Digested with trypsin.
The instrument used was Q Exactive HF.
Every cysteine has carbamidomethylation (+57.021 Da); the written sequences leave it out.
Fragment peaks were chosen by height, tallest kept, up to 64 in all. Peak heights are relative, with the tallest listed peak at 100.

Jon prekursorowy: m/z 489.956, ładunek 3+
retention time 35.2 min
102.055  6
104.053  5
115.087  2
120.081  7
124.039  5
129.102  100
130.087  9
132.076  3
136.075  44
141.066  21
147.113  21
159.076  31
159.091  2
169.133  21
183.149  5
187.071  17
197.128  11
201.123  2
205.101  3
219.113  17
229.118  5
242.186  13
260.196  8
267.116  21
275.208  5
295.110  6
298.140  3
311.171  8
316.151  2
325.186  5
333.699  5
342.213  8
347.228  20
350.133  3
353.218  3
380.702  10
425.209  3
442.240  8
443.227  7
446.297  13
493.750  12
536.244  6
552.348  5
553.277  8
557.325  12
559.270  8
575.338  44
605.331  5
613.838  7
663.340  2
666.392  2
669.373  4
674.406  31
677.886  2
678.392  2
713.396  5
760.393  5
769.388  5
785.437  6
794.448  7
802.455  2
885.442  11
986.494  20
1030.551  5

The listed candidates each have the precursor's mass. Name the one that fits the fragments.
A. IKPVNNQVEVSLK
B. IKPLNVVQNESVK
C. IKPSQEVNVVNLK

A, IKPVNNQVEVSLK.

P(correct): 99%
Fragment ions:
imm E 102.055
y1-H2O 129.102
y1-NH3 130.087
y1 147.113
b2 242.186
y2 260.196
internal EVS-H2O 298.140
internal PVN 311.171
internal EVS 316.151
b6-NH3^2 325.186
b6^2 333.699
y3 347.228
y4 446.297
b5 552.348
y5-H2O 557.325
y5 575.338
y11-NH3^2 605.331
y11^2 613.838
b6 666.392
y12-NH3^2 669.373
y6 674.406
y12^2 677.886
y12^2+i 678.392
y7-NH3 785.437
b7 794.448
y9 1030.551
Another precursor seems to contribute: GEYMTGDQFYKK/3 at m/z 489.56, with b2 187.071, y2 275.208, b3 350.133, y5 713.396, y7 885.442, y8 986.494